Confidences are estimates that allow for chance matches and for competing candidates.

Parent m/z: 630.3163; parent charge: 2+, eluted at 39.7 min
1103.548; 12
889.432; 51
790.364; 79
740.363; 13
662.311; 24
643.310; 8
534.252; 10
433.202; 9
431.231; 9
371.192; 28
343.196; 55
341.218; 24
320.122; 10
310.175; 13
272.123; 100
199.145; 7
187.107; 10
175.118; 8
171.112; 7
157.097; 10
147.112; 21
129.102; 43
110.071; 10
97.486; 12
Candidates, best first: {"VGDVVGAGATGNDK": "very strong, 99%"}
Elemental formula: C51H86N16O21
Calculated mass: 1258.6153 Da
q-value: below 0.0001
Observed mass: 1258.618 Da
Annotated peaks:
1103.548; 12 (y12)
889.432; 51 (y10)
790.364; 79 (y9)
740.363; 13 (?)
662.311; 24 (y7)
643.310; 8 (?)
534.252; 10 (y5)
433.202; 9 (y4)
431.231; 9 (?)
371.192; 28 (b4)
343.196; 55 (a4)
341.218; 24 (?)
320.122; 10 (?)
310.175; 13 (?)
272.123; 100 (b3)
199.145; 7 (internal VV)
187.107; 10 (?)
175.118; 8 (?)
171.112; 7 (?)
157.097; 10 (b2)
147.112; 21 (y1)
129.102; 43 (a2)
110.071; 10 (?)
97.486; 12 (?)

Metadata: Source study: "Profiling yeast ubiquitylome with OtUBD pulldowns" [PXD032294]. Organism: Saccharomyces cerevisiae. Experimental condition: material: whole cell lysate, affinity pulldown eluate; medium: YPD; time: mid-exponential phase. For digestion, trypsin was used. Measured on Q Exactive.